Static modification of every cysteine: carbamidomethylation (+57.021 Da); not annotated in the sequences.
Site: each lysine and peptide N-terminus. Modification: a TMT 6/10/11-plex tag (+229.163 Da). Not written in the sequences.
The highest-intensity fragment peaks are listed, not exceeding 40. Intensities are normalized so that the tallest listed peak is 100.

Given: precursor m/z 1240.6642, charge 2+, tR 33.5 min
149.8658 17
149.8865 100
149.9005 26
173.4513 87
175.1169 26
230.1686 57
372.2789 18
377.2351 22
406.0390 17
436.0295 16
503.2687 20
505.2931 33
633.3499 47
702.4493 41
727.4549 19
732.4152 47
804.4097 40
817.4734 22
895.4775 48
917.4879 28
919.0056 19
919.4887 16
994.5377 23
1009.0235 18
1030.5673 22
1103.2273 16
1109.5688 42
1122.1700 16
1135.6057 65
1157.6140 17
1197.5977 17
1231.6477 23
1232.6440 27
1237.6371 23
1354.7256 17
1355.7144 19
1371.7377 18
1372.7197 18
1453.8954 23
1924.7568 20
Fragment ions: y1 = 175.1169, y6 = 702.4493, y7 = 817.4734, y12 = 1371.7377, b1 = 377.2351, b2 = 505.2931, b3 = 633.3499, b4 = 732.4152, b5 = 895.4775, b6 = 994.5377, b7 = 1109.5688, b8 = 1237.6371, y12-NH3 = 1354.7256, precursor-H2O++ = 1231.6477, intact tag = 230.1686
Putative peptide: FQQVYVDQPTVEDTISILR (99%)
Molecular formula: C109[13C]4H179N26[15N]O35
Bond coverage: 11 of 18
Measured neutral mass: 2479.314 Da
Residues the ladder does not order: P9-E12, T14-L18

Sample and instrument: The origin of the sample is Arabidopsis thaliana. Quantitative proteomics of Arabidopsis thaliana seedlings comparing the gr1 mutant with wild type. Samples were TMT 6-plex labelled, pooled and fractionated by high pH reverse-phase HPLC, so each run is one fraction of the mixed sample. Experimental condition: material: seedling. The digest was prepared with trypsin. Fragmentation by HCD; spectra measured on Q Exactive.